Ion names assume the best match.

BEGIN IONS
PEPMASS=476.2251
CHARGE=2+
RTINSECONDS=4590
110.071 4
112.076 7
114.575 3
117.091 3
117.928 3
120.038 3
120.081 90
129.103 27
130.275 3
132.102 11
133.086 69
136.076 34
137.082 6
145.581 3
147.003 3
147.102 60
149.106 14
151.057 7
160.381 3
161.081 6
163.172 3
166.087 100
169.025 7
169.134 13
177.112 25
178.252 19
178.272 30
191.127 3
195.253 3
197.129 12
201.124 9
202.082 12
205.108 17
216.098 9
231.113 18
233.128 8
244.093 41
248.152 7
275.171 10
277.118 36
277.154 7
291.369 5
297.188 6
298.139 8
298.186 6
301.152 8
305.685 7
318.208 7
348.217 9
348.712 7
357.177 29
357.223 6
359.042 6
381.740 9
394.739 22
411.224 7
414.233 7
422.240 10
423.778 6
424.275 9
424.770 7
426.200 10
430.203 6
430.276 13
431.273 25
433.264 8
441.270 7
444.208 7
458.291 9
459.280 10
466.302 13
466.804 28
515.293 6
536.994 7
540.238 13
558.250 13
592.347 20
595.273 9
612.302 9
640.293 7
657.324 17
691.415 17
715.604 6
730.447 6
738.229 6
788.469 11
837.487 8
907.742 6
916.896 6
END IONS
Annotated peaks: 166.087 is y1 | 120.081 is imm(F) | 244.093 is b2 | 277.118 is y2-H2O | 357.177 is b3 | 657.324 is b6 | 558.250 is b5 | 540.238 is b5-H2O | 426.200 is b4-H2O | 216.098 is a2 | 595.273 is y5 | 301.152 is internal-SNV | 640.293 is b6-NH3 | 444.208 is b4 | 414.233 is internal-LSNV
Putative peptide: NELSNVEF
Certainty: 99%
Mods: none | Elemental formula: C41H62N10O16 | Precursor error: +1.2 ppm | Intensity explained: 32% | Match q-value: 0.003 | Protein match: tRNA (uracil-5-)-methyltransferase homolog A (TRMT2A, Q8IZ69) | Protein positions: 477-484 | Species: Homo sapiens | Order taken from the database: N1-E2

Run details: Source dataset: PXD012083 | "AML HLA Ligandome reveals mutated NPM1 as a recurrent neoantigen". Sample from Homo sapiens. The study profiles HLA class I and class II (HLA-DR) ligandomes of primary acute myeloid leukemia tumor samples and two AML cell lines to look for endogenous neoantigens from recurrent shared mutations such as NPM1. Thirteen patient PBMC samples were each measured three times with complementary acquisition methods on an Orbitrap Elite, and the cell lines were measured on a Fusion Lumos. Recorded for this sample: clinical group: acute myeloid leukemia; extract: HLA-bound peptides (immunoprecipitation). Peptides analyzed as is, no protease digest. The fragmentation method was HCD.